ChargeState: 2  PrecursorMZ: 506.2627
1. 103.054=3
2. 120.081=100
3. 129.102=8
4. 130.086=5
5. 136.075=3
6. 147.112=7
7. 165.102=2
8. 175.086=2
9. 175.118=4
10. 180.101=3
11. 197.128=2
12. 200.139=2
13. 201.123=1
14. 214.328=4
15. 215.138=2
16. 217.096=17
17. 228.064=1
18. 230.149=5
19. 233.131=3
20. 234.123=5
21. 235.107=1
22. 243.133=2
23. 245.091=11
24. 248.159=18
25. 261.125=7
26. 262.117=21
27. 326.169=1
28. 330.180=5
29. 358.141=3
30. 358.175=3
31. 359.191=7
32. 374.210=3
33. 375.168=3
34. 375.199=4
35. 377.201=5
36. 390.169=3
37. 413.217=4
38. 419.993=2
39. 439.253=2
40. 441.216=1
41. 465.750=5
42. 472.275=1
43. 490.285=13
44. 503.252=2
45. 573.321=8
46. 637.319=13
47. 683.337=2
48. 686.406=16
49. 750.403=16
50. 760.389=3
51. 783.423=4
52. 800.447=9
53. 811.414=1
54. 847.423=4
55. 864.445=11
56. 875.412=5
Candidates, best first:
  FNLM[Oxidation]LETK, probability 0.99
Modified residues: oxidation on M4; Precursor mass error: +0.2 ppm; Matched intensity: 79%; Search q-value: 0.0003; Stretches of unproven order: none
Interpreted peaks:
  120.081 immonium F
  129.102 y1-H2O
  130.086 y1-NH3
  147.112 y1
  215.138 int LE-CO
  230.149 y2-H2O
  233.131 int LM[Oxidation]-CO
  234.123 a2
  243.133 int LE
  245.091 b2-NH3
  248.159 y2
  261.125 int LM[Oxidation]
  262.117 b2
  358.175 b3-NH3
  359.191 y3-H2O
  374.210 int LM[Oxidation]L
  375.168 int NLM[Oxidation]
  375.199 b3
  377.201 y3
  390.169 int M[Oxidation]LE
  472.275 y4-H2O
  490.285 y4
  503.252 int LM[Oxidation]LE
  573.321 y5-CH4SO
  637.319 y5
  686.406 y6-CH4SO
  750.403 y6
  800.447 y7-CH4SO
  847.423 y7-NH3
  864.445 y7

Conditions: Peptides were produced with trypsin as the protease. Acquisition instrument: Q Exactive HF.